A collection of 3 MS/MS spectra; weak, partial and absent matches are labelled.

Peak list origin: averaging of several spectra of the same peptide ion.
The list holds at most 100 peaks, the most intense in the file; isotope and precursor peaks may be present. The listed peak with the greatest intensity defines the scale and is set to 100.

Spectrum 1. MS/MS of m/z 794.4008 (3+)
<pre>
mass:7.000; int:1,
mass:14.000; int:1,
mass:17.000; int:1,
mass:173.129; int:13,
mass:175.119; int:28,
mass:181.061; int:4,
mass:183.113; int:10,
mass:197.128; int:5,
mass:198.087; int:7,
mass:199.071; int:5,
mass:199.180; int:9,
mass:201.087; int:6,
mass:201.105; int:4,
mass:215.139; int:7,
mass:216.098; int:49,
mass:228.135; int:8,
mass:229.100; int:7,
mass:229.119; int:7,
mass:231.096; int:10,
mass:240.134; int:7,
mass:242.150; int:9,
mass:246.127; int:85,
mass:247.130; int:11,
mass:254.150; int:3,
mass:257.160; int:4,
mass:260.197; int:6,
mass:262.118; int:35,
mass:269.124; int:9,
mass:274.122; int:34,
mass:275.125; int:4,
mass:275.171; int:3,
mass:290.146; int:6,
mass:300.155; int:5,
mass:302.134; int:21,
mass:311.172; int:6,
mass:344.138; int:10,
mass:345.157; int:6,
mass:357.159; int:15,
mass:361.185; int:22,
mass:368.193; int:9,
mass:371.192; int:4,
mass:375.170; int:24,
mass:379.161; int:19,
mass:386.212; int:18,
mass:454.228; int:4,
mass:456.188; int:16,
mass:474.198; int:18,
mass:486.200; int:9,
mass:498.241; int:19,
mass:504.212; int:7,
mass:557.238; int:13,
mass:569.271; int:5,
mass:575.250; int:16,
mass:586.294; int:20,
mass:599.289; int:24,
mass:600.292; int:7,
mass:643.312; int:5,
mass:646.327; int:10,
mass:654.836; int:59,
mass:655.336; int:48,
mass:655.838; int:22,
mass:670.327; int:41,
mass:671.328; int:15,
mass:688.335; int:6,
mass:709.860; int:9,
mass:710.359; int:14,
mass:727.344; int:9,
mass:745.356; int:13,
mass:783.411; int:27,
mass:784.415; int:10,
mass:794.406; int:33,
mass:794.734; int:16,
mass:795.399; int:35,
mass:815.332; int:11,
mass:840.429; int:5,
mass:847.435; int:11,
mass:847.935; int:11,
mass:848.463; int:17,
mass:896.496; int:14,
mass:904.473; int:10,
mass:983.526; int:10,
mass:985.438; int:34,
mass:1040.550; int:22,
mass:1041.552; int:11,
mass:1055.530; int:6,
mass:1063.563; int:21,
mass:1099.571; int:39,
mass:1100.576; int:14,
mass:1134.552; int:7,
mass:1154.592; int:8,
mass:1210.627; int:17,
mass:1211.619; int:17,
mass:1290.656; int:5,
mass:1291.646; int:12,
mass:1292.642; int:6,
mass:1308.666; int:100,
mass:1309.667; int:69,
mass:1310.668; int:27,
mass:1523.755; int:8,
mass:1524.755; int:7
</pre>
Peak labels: y1 (175.119), y2 (290.146), y3 (361.185), y4 (498.241), y5 (599.289), y6 (670.327), y7 (783.411), y8 (896.496), y9 (983.526), y10 (1040.550), y11 (1154.592), y12 (1211.619), y13 (1308.666), y13(2+) (654.836), y15 (1523.755), y17(2+) (847.435), b2 (274.122), b3 (375.170), b4 (504.212), b5 (575.250), b6 (688.335), b7 (745.356), y13-18 (1290.656), y13-17 (1291.646), y13-17(2+) (646.327), y14-18(2+) (709.860), y14-17(2+) (710.359), b3-18 (357.159), b4-18 (486.200), b5-18 (557.238), b7-18 (727.344), b8-18 (840.429), a2 (246.127), precursor(3+) (794.406), internal LT-18 (197.128), internal SQ-18 (198.087), internal EA (201.087), internal LT (215.139), internal SQ (216.098), internal TE (231.096), internal ALG (242.150), internal PGN (269.124), internal TEA (302.134), internal EALG (371.192), a2 13C (247.130), b2 13C (275.125), y5 13C (600.292), y13(2+) 13C (655.336), y13(2+) 13C2 (655.838), y6 13C (671.328), y7 13C (784.415), precursor(3+) 13C (794.734), y17(2+) 13C (847.935), y10 13C (1041.552), y13-17 13C (1292.642), y13 13C (1309.667), y13 13C2 (1310.668), y15 13C (1524.755)
Best hit: C[+57.0215]LTEALGLSQPGNGSLLATHADR
ID confidence: confident

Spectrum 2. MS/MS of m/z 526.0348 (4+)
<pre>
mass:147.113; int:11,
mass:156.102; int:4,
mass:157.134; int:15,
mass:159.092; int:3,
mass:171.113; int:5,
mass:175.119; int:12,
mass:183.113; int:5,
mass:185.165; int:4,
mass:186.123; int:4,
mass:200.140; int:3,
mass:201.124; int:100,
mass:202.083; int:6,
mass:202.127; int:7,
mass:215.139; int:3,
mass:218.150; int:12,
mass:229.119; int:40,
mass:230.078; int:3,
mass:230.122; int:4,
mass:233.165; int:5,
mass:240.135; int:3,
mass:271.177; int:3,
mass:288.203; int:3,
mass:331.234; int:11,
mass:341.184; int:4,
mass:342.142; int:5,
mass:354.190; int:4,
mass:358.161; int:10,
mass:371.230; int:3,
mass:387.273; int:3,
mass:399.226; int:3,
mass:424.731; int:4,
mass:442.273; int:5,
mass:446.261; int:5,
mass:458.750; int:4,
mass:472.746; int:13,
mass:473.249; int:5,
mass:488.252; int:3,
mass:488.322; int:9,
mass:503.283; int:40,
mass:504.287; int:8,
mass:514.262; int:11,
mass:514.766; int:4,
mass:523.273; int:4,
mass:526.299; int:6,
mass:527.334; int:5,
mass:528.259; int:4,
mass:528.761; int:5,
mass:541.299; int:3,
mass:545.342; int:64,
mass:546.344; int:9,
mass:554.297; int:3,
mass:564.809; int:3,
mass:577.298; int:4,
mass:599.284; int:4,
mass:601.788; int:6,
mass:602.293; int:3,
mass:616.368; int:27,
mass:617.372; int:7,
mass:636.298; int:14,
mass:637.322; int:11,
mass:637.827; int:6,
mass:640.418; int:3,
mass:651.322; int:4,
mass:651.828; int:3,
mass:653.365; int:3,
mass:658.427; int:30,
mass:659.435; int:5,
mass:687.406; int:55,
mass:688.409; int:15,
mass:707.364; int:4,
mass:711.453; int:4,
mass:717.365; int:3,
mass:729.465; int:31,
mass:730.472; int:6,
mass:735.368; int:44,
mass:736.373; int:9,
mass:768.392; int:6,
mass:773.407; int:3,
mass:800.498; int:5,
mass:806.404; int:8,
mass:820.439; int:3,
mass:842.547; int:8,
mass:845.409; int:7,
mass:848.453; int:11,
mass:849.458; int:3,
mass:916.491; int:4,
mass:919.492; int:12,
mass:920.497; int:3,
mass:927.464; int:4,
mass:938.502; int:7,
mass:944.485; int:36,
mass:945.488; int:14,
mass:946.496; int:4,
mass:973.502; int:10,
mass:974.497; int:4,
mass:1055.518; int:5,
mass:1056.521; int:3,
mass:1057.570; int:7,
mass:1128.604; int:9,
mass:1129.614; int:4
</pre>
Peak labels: y1 (147.113), y2 (218.150), y3 (331.234), y4 (446.261), y5 (503.283), y6 (616.368), y7 (687.406), y8 (800.498), y11(2+) (564.809), b2 (229.119), b3 (358.161), b7 (845.409), b8 (973.502), b10(2+) (601.788), b11(2+) (651.322), y2-18 (200.140), a2 (201.124), internal PDK (341.184), internal N[+0.9840]VLA (399.226), internal PDKF (488.252), a2 13C (202.127), b2 13C (230.122), y5 13C (504.287), b10(2+) 13C (602.293), y6 13C (617.372), b11(2+) 13C (651.828), y7 13C (688.409), b8 13C (974.497)
Best hit: DIEPDKFKNN[+0.9840]VLALGDLAK
ID confidence: possible
Competing matches: DIEPDKFKN[+0.9840]NVLALGDLAK - possible

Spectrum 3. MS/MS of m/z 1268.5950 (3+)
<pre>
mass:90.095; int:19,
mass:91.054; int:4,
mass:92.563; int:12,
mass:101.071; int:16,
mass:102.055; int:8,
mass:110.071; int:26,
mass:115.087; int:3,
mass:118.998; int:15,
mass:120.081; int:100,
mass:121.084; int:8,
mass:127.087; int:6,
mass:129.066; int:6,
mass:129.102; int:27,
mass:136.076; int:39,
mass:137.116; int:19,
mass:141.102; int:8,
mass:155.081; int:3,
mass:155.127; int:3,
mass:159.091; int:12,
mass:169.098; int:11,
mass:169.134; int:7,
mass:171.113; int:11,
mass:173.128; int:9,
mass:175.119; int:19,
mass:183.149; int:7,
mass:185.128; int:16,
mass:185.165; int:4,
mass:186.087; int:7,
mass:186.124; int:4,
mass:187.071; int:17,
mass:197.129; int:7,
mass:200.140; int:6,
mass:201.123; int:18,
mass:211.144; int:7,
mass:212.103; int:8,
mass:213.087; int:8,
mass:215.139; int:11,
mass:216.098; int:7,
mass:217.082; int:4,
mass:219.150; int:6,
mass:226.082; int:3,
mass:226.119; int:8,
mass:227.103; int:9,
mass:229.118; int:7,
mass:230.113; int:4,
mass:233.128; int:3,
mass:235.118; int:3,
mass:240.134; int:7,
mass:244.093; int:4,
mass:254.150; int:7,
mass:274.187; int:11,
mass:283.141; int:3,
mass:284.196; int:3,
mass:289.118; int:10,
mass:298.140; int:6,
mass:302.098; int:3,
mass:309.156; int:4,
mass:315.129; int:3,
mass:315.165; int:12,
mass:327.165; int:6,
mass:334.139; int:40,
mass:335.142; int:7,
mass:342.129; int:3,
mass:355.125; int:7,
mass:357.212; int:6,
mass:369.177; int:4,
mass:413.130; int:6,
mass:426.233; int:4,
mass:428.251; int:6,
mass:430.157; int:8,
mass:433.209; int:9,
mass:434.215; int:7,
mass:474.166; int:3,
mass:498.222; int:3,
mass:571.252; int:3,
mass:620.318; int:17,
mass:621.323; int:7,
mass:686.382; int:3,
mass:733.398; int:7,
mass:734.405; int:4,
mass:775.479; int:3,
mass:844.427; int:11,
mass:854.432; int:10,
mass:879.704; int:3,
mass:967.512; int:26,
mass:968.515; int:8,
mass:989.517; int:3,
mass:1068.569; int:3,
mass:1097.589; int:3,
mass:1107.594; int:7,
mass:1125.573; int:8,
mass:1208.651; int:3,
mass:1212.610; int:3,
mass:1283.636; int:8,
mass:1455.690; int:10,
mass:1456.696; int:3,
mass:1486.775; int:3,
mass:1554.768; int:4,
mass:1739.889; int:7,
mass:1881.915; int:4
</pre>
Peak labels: y1 (175.119), y2 (274.187), y6 (620.318), y7 (733.398), y9 (967.512), y10 (1068.569), y11 (1125.573), y12 (1212.610), y13 (1283.636), y15 (1455.690), y16 (1554.768), b2 (187.071), b3 (334.139), b4 (433.209), internal ASG (216.098), internal GDA (244.093), internal GED (302.098), internal PTQ-18 (309.156), internal QGE (315.129), internal PTQ (327.165), internal LSVG (357.212), internal PTQV (426.233), internal QGED (430.157), imm. Q (101.071), imm. E (102.055), imm. H (110.071), imm. F (120.081), imm. F 13C (121.084), b3 13C (335.142), y6 13C (621.323), y7 13C (734.405), y9 13C (968.515), y15 13C (1456.696)
Best hit: DAFVQGEDIVLSEEN[+0.9840]EFPTQVGDASGTPHLSVGCVR
ID confidence: probable

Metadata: Sample organism: Escherichia coli. Spectra were acquired by HCD fragmentation.